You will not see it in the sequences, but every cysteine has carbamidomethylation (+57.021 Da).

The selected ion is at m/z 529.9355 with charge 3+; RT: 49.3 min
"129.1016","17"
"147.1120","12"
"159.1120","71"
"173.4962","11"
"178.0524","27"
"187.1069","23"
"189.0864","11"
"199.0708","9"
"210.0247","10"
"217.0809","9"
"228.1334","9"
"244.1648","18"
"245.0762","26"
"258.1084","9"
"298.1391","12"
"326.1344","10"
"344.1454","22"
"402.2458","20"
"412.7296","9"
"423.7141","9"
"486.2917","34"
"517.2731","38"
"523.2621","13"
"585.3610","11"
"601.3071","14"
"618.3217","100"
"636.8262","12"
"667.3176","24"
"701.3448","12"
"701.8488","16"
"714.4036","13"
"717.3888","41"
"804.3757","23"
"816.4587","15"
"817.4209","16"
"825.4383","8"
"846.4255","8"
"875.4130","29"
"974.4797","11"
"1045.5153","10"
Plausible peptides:
- SVEAGVAVAHGTYGNR (almost certain, 99%)
PTMs: none | Theoretical neutral mass: 1586.7801 Da | Precursor error: +2.9 ppm | Explained intensity: 36% | Bond coverage: 8 of 15 | Source protein: D-aminoacyl-tRNA deacylase 2 (Dtd2, Q8BHA3) | Location: 136-151 | Organism: Mus musculus | Precursor neutral mass: 1586.785 Da
What each peak is: 159.11 a2, 187.11 b2, 228.13 internal-AGV, 258.11 internal-EAG, 298.14 b3-H2O, 523.26 y10(2+), 601.31 y12(2+), 636.83 y13(2+), 667.32 y6, 701.34 y14(2+), 701.85 y14(2+) 13C, 804.38 y7, 875.41 y8, 974.48 y9, 1045.52 y10

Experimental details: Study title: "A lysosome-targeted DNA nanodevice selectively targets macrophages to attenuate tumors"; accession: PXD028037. Biological source: Mus musculus. Protein cleavage by trypsin. Acquisition details: instrument Orbitrap Fusion Lumos, fragmentation HCD.